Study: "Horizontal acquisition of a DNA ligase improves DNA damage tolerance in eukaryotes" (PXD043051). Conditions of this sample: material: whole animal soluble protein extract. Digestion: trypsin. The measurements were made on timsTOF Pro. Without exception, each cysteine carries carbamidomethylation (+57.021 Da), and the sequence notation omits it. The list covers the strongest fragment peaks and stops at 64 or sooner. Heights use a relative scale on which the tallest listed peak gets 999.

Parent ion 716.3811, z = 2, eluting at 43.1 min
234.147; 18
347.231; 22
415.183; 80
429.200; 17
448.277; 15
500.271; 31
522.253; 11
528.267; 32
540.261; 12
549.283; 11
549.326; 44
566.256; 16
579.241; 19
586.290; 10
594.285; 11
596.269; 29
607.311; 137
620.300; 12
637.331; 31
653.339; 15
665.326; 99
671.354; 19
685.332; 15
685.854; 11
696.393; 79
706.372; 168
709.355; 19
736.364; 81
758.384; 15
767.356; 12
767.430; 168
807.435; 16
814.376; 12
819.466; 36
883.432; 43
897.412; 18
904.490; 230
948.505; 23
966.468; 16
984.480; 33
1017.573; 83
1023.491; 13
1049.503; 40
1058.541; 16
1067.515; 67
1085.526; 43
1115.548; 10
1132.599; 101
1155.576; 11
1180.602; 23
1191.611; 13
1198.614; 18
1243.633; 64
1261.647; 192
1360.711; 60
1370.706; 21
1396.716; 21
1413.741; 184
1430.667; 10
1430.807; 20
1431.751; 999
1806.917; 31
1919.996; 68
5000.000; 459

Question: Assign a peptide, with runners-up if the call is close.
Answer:
  AVEDIHAFTTISK, confident, 99%

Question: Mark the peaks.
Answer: 234.147: y2, 347.231: y3, 415.183: b4, 448.277: y4, 500.271: a5, 528.267: b5, 549.326: y5, 637.331: a6, 665.326: b6, 696.393: y6, 736.364: b7, 767.430: y7, 883.432: b8, 904.490: y8, 966.468: b9-H2O, 984.480: b9, 1017.573: y9, 1067.515: b10-H2O, 1085.526: b10, 1132.599: y10, 1180.602: b11-H2O, 1198.614: b11, 1243.633: y11-H2O, 1261.647: y11, 1360.711: y12, 1431.751: prec

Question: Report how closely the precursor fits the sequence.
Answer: The error is +5.0 ppm, given a calculated m/z of 716.3775.

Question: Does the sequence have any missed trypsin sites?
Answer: None present.

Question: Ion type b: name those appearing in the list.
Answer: b4, b5, b6, b7, b8, b9, b10 and b11.

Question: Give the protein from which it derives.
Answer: Eukaryotic translation initiation factor 3 subunit A (EDS130_LOCUS12163, A0A814CT57, Adineta ricciae), residues 250 to 262 (not unique: other genes encoding it, 5).